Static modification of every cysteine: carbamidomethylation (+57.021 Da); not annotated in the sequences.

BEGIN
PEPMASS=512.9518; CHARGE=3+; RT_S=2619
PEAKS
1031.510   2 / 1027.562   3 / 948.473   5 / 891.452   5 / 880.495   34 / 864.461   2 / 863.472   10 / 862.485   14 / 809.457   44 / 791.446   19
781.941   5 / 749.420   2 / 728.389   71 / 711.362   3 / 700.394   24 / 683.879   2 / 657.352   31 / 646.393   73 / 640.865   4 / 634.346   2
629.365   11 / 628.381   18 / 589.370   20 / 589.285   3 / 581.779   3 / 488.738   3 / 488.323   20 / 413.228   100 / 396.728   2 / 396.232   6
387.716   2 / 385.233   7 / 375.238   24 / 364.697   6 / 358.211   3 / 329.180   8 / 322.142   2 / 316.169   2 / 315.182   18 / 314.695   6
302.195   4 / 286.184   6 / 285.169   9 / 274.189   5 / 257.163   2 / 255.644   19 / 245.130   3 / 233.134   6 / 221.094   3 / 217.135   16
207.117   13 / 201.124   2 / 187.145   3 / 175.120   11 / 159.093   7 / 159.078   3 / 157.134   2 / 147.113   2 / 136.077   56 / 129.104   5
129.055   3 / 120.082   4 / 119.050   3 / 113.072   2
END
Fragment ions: y1 = 175.120 | y2 = 274.189 | y3 = 375.238 | y4 = 488.323 | y5 = 589.370 | y6 = 646.393 | y7 = 809.457 | y8 = 880.495 | y9 = 1027.562 | b2 = 285.169 | b3 = 413.228 | b3^2 = 207.117 | b4^2 = 255.644 | b5 = 657.352 | b5^2 = 329.180 | b6 = 728.389 | b6^2 = 364.697 | b7 = 891.452 | b8 = 948.473 | y2-17 = 257.163 | y3-17 = 358.211 | y5-18^2 = 286.184 | y6-18 = 628.381 | y6-17 = 629.365 | y6-18^2 = 314.695 | y7-18 = 791.446 | y8-18 = 862.485 | y8-17 = 863.472 | b6-17 = 711.362 | b9-18 = 1031.510 | a3 = 385.233 | a6 = 700.394 | int GT = 159.078 | int TV = 201.124 | int PF-28 = 217.135 | int YG = 221.094 | int PF = 245.130 | int PFA = 316.169 | int YGT = 322.142 | imm. F = 120.082 | imm. Y = 136.077
Suggested sequence: RQQPFAYGTLTVR
Chance of being right: 99%
Formula: C69H109N21O19
Theoretical neutral mass: 1535.8209 Da
Explained intensity: 89%
Bonds covered: 11 of 12
From protein: 4'-phosphopantetheine phosphatase (PANK4, Q9NVE7)
Taxon: Homo sapiens
Precursor neutral mass: 1535.834 Da

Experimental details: Origin (species): Homo sapiens. Precursors were fragmented using HCD.